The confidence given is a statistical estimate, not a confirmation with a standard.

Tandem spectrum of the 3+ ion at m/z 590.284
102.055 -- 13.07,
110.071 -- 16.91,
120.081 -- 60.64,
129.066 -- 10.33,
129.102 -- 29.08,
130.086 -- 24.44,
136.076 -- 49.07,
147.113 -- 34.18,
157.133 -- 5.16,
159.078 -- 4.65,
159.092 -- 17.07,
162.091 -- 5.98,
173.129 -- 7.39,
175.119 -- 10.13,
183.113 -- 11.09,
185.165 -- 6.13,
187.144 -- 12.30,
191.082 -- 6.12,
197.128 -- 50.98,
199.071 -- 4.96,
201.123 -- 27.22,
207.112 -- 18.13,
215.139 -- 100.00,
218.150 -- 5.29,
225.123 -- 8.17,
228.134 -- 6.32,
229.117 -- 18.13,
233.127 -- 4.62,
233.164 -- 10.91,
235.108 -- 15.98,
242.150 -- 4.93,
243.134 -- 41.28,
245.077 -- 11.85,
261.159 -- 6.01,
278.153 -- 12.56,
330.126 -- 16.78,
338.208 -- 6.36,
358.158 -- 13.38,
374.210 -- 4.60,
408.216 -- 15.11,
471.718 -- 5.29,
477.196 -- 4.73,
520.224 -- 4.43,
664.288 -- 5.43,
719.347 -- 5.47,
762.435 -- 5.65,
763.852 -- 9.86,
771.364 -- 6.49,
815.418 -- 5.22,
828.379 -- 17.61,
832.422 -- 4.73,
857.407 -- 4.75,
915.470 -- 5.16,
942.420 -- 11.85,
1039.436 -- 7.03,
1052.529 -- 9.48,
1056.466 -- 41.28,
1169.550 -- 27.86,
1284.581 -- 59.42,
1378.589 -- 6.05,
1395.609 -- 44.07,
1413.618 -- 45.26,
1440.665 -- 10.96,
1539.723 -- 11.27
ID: FSLTGGYWNSVSHDAK [0.75] or none of these [0.25]
Observed mass: 1767.830 Da
Peak annotations:
mz,ion
120.081,imm. F
136.076,imm. Y
147.113,y1
129.102,y1-H2O
201.123,y2-NH3
130.086,y1-NH3
207.112,a2
159.092,imm. W
110.071,imm. H
235.108,b2
218.150,y2
857.407,y8

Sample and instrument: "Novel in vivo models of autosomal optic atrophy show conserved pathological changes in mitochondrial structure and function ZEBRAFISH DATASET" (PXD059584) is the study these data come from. The sample was obtained from Danio rerio. Recorded for this sample: material: larval heads. Proteolytic enzyme: trypsin. Data acquired on Q Exactive. Note that fragments of known charge are reported as if singly charged.